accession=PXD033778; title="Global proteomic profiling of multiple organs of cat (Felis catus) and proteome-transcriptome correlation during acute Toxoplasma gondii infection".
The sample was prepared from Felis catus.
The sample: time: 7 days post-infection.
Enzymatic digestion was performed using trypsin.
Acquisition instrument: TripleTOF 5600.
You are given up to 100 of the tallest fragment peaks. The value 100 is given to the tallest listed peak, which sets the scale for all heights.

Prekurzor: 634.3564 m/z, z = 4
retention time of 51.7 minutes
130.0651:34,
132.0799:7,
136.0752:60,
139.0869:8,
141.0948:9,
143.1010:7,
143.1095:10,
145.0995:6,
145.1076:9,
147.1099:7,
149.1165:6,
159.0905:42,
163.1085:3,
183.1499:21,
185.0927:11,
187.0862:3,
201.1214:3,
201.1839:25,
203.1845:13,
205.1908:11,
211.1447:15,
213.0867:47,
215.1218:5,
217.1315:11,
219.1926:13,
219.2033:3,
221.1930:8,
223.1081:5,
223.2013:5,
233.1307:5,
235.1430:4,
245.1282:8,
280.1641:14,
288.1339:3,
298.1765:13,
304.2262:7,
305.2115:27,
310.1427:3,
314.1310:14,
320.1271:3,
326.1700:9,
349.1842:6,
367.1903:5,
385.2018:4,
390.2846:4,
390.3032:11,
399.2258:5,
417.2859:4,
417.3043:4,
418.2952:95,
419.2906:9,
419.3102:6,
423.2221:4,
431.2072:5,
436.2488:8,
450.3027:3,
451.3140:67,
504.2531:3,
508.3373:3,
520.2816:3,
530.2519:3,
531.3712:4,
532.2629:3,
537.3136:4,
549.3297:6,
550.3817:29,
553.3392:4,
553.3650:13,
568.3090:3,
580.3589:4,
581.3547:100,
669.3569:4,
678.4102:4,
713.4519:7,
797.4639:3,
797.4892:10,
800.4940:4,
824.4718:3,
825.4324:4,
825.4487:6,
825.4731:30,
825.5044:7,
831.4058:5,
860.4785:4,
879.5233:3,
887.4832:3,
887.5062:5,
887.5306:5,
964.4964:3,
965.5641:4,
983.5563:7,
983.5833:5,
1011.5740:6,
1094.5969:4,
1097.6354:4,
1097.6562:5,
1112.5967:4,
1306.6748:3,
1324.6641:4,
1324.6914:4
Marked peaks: 581.35 is b2, 418.30 is b1, 451.31 is y1, 136.08 is imm(Y), 213.09 is PD internal, 159.09 is imm(W), 825.47 is b4, 550.38 is y2, 305.21 is whole tag, 183.15 is IP-CO internal, 211.14 is IP internal, 280.16 is PLS-H2O internal, 314.13 is TPD internal, 298.18 is PLS internal, 553.37 is a2, 390.30 is a1, 185.09 is PD-CO internal, 217.13 is PF-CO internal, 326.17 is PDI internal, 245.13 is PF internal, 983.56 is a5, 713.45 is y3, 1011.57 is b5, 549.33 is y7 2+, 887.51 is y5, 431.21 is PFW internal, 1097.66 is y7, 983.58 is y6-NH3, 1324.69 is b8, 1094.60 is b6-H2O, 423.22 is PDIP internal, 800.49 is y4, 678.41 is b3, 1112.60 is b6, 288.13 is WT internal, 1306.67 is b8-H2O, 201.12 is LS internal
Top candidate: [iTRAQ8plex]-IYPFWTPDIPLSSYVK[iTRAQ8plex]
ID confidence: confident, 99%
Other candidates: none found
PTMs: an iTRAQ 8-plex tag on the N-terminus and an iTRAQ 8-plex tag on K16; Calculated mass: 2533.4082 Da; Backbone bonds with an ion: 13 of 15; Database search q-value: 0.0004; Observed mass: 2533.396 Da; Order not fixed by the main ion series: P7-D8, P10-L11